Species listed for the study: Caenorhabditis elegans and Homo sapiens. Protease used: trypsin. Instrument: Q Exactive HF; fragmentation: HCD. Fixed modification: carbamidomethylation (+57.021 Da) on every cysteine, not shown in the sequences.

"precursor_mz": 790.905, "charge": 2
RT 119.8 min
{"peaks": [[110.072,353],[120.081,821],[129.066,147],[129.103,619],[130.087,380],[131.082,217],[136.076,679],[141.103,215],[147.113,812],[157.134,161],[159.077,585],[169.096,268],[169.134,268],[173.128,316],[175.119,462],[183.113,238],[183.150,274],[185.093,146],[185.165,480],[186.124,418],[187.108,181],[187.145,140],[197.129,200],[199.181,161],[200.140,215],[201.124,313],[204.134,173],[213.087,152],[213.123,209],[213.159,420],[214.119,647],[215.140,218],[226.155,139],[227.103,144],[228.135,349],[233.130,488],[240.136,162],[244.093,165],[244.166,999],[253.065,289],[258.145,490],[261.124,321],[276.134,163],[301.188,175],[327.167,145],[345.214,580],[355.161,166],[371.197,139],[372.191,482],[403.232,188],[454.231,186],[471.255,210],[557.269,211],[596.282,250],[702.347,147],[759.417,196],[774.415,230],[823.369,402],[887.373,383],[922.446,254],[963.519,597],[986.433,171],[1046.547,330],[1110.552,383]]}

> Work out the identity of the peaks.
120.08 [immonium F] | 129.10 [y1-H2O] | 130.09 [y1-NH3] | 131.08 [a2] | 147.11 [y1] | 159.08 [b2] | 226.16 [y2-H2O] | 240.14 [b3-H2O] | 244.17 [y2] | 258.15 [b3] | 345.21 [y3] | 355.16 [b4-NH3] | 372.19 [b4] | 454.23 [b5-NH3] | 471.26 [b5] | 759.42 [y7] | 963.52 [y9] | 1046.55 [y10-CH4SO] | 1110.55 [y10]

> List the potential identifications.
SAVNVM(ox)GFSDIVTPK - 99%

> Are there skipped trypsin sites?
None.

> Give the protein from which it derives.
Nucleolar protein 16 (CELE_F49E2.5, A0A4V0IKJ7, Caenorhabditis elegans), residues 643 to 657.